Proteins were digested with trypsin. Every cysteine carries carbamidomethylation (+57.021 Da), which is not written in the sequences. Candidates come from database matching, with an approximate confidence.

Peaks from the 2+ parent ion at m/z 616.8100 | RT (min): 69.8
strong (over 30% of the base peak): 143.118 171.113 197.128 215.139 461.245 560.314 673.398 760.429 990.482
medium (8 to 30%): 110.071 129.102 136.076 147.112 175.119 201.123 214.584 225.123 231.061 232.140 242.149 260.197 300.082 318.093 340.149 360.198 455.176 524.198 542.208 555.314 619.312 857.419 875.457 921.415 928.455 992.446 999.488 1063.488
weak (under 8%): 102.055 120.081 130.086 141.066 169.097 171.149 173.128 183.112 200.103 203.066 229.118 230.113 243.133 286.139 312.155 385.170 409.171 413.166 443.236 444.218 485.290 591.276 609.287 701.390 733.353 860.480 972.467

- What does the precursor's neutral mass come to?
  1231.605 Da, obtained as 2 × (m/z − 1.00728).

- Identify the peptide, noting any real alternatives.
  {"ELDDSIVTQGR": "99%"}

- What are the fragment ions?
  y5 560.31 | a2 215.14 | y4 461.25 | y9 990.48 | y7 760.43 | y6 673.40 | y8 875.46 | b2-H2O 225.12 | b5-H2O 542.21 | internal DDS-H2O 300.08 | b3-H2O 340.15 | y3 360.20 | internal DDS 318.09 | y1 175.12 | y2 232.14 | internal SI 201.12 | b4-H2O 455.18 | internal DD 231.06 | internal DS 203.07 | b2 243.13 | y4-NH3 444.22 | internal TQ 230.11 | internal SI-CO 173.13 | internal LD 229.12 | y4-H2O 443.24 | y9-H2O 972.47 | a1 102.06 | internal SI-H2O 183.11